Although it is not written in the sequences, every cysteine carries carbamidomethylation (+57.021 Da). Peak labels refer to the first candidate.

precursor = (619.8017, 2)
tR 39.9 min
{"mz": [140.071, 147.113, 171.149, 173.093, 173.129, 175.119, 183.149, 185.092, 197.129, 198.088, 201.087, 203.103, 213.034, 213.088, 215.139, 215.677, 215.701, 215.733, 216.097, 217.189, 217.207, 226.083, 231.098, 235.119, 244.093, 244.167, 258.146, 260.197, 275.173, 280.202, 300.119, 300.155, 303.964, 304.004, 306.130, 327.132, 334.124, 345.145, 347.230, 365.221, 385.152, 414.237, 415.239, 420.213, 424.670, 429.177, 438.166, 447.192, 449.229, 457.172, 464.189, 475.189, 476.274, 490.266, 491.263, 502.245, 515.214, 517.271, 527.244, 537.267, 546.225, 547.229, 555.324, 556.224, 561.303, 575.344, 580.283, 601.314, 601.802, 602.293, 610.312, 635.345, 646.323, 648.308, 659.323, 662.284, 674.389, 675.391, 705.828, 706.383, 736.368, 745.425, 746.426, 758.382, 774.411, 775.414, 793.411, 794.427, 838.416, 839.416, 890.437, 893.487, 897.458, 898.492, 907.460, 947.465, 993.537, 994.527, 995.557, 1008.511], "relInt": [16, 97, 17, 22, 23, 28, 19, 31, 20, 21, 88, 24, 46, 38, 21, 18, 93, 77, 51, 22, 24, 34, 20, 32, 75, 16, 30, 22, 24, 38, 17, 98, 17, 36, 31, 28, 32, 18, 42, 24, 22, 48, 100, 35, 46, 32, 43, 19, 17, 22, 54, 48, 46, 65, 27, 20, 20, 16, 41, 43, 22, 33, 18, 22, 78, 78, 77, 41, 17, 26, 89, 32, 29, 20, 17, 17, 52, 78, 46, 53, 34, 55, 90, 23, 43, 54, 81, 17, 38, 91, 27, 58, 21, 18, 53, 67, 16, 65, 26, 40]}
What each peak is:
- 147.113: y(1) +K
- 260.197: y(2) +I
- 347.230: y(3) +S
- 476.274: y(4) +E
- 575.344: y(5) +V
- 706.383: y(6) +M
- 793.411: y(7) +S
- 907.460: y(8) +N
- 1008.511: y(9) +T
- 231.098: b(2) +ET
- 775.414: y(7)-H2O
- 890.437: y(8)-NH3
- 213.088: b(2)-H2O
- 515.214: b(5)-H2O
- 203.103: a(2)
Top candidate: ETTNSMVESIK
Confidence: 0.99
Calculated monoisotopic mass: 1237.5860 Da | Precursor mass error: +2.3 ppm | Cleavages seen: 9 of 10 | Species: Bos taurus | Order not fixed by the main ion series: E1-T2
Further peaks fit a co-eluting peptide: QDTFALASQQK/2 at m/z 618.82, with b(2) 244.093, y(2) 275.173, b(3) 345.145, y(4) 490.266, y(5) 561.303, y(6) 674.389, y(7) 745.425, y(9) 993.537

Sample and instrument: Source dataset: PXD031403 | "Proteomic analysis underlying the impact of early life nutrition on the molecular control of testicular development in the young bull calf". The sample was sourced from Bos taurus. Holstein bull calves were fed a high or moderate plane of nutrition for the first 12 weeks of life. Testes parenchyma proteomes were compared to see how early life nutrition affects testicular development. Sample details: material: testes parenchyma. Digestion of the proteins employed trypsin. MS2 spectra: HCD, acquired on Q Exactive.